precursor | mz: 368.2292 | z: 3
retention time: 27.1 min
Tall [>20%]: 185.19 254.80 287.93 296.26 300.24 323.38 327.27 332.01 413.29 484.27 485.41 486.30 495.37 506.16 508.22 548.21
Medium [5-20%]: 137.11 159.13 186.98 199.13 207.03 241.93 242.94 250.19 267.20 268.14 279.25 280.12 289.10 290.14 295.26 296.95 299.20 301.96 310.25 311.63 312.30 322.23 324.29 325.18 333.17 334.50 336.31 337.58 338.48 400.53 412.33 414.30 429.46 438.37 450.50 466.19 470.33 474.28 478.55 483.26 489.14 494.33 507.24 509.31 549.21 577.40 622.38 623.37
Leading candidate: QLLQK[Label:13C(6)15N(2)]AVER[Label:13C(6)15N(4)] [0.50] or LAVPPVLTHR [0.10]
More than one peptide fits the precursor and some of the fragments.
Identified fragments, taking the likeliest candidate:
484.27 y4+
413.29 y3+
287.93 y7+++
485.41 y4+ isotope
327.27 a3+
185.19 y1+
310.25 b5++
483.26 b4+
414.30 y3+ isotope

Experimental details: Sample species: Homo sapiens. The sample: strain: RPE-1; material: cell lysate; extract: GFP nanotrap immunoprecipitation; silac channels: GFP (light), GFP-SNX3 (medium), GFP-SNX12 (heavy). Digested with trypsin. For these measurements the instrument was LTQ Orbitrap Velos and fragmentation was done by CID. Low-resolution MS/MS; allow 0.5 m/z on fragment masses.